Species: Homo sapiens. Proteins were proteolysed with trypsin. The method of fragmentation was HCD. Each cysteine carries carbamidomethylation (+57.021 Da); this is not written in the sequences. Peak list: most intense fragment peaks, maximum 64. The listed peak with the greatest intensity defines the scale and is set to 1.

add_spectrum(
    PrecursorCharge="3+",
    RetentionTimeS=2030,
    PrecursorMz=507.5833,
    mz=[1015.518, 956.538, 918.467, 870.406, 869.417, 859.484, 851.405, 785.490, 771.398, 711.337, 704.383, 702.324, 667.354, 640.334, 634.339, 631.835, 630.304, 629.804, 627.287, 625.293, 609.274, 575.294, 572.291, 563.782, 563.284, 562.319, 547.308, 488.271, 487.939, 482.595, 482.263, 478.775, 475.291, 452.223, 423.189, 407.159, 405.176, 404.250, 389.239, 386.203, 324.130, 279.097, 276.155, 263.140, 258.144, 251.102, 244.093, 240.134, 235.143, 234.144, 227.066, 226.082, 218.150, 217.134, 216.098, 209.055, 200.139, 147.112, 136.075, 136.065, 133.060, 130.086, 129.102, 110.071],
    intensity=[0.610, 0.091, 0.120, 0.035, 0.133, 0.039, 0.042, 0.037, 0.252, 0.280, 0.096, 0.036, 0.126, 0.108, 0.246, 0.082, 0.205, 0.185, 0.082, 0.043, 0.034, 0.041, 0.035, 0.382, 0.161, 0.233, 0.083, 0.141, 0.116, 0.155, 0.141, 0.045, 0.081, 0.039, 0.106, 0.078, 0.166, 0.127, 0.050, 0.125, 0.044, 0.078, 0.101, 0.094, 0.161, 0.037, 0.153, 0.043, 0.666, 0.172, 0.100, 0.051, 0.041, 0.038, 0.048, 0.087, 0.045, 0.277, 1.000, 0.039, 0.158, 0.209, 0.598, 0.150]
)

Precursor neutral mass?
Neutral mass = 3 × (m/z − 1.00728) = 1519.728 Da.

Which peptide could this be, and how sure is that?
VYDQPFHSSALEK (firm)

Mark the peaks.
y1 = 147.11; y2 = 276.16; y3 = 389.24; y5 = 547.31; y6 = 634.34; y7 = 771.40; y7++ = 386.20; y8 = 918.47; y9 = 1015.52; y10++ = 572.29; y11++ = 629.80; y12++ = 711.34; b2 = 263.14; y1-H2O = 129.10; y1-NH3 = 130.09; y2-H2O = 258.14; y10-H2O++ = 563.28; y10-NH3++ = 563.78; a2 = 235.14; internal DQ-CO = 216.10; internal DQ = 244.09; internal YD-CO = 251.10; internal YD = 279.10; internal YDQ = 407.16; internal PFHSSA = 627.29; immonium H = 110.07; immonium Y = 136.08; y11++ isotope = 630.30

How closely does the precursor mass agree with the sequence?
m/z calculated: 507.5842. Resulting error: -1.7 ppm.

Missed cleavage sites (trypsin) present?
None.

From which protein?
CST complex subunit STN1 (STN1, Q9H668), residues 177 to 189.